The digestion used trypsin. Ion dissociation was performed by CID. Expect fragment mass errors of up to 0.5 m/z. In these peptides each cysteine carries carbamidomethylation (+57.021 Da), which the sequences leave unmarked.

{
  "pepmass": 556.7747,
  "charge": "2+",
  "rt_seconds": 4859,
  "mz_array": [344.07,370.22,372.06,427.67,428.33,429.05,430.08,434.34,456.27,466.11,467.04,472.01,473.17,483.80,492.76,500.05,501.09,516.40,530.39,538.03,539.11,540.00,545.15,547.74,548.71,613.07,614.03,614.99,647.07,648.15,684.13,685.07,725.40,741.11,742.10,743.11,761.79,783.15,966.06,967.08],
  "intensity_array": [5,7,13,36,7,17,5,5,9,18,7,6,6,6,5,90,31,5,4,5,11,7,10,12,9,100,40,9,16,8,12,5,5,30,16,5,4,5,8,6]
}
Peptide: (-17.03)-QFIGAFDGFK
Confidence in the match: 99%
Modified residues: cyclisation to pyroglutamate on the N-terminus
Calculated monoisotopic mass: 1111.5338 Da
Precursor error: +0.9 ppm
Explained intensity: 78%
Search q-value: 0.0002
Stretches of unproven order: Q1-F2, D7-F9
Peak annotations: [(344.07, "a3"), (372.06, "b3"), (427.67, "y8++"), (429.05, "b4"), (430.08, "b4 isotope"), (466.11, "y4"), (467.04, "y4 isotope"), (500.05, "b5"), (501.09, "b5 isotope"), (547.74, "precursor-H2O++"), (613.07, "y5"), (614.03, "y5 isotope"), (647.07, "b6"), (648.15, "b6 isotope"), (684.13, "y6"), (685.07, "y6 isotope"), (741.11, "y7"), (742.10, "y7 isotope"), (966.06, "b9"), (967.08, "b9 isotope")]